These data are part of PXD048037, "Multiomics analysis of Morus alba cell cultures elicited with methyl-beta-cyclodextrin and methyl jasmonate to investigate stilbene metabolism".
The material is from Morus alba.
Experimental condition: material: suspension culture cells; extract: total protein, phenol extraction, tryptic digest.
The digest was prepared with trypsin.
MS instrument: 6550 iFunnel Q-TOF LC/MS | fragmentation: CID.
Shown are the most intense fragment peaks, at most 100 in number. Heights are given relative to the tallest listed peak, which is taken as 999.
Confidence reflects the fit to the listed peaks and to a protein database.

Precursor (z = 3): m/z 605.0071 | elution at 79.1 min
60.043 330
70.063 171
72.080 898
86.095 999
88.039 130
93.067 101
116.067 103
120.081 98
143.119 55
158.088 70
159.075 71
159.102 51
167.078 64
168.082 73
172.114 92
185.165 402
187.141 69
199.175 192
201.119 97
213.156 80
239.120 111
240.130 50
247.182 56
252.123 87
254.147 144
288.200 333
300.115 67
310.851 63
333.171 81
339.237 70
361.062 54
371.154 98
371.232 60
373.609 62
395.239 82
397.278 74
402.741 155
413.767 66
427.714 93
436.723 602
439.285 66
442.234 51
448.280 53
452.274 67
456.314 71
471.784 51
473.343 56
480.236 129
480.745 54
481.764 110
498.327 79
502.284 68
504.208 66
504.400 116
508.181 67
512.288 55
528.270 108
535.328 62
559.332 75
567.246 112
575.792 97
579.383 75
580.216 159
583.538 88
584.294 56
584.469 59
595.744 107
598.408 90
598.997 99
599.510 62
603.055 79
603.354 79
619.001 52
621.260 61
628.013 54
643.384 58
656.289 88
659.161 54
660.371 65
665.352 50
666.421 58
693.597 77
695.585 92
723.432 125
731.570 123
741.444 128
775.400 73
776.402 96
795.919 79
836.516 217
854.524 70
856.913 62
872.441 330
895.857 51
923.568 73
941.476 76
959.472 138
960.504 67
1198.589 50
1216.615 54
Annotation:
| m/z | ion |
|---|---|
| 288.200 | y2 +IR |
| 603.354 | y5 +TVD |
| 660.371 | y6 +G |
| 775.400 | y7 +D |
| 872.441 | y8 +P |
| 436.723 | y8^2 |
| 959.472 | y9 +S |
| 480.236 | y9^2 |
| 1216.615 | y12 +GSI |
| 665.352 | y13^2 +L |
| 213.156 | b2 +VI |
| 371.232 | b4 +GT |
| 741.444 | b8 |
| 854.524 | b9 +I |
| 427.714 | y8-18^2 |
| 941.476 | y9-18 |
| 528.270 | y10-17^2 |
| 1198.589 | y12-18 |
| 579.383 | b6-18 |
| 723.432 | b8-18 |
| 836.516 | b9-18 |
| 923.568 | b10-18 |
| 185.165 | a2 |
| 598.997 | p-18^3 |
| 159.075 | int GT |
| 300.115 | int SPD |
| 371.154 | int PDGT |
| 60.043 | Imm-S |
| 70.063 | Imm-P |
| 72.080 | Imm-V |
| 86.095 | Imm-L/I |
| 88.039 | Imm-D |
Interpretation: VIGTLLGSISPDGTVDIR
Confidence: 0.99
PTMs: none; Backbone bonds with an ion: 11 of 17; From protein: Eukaryotic translation initiation factor 3 subunit F (L484_026379, W9RL72); Location: 41-58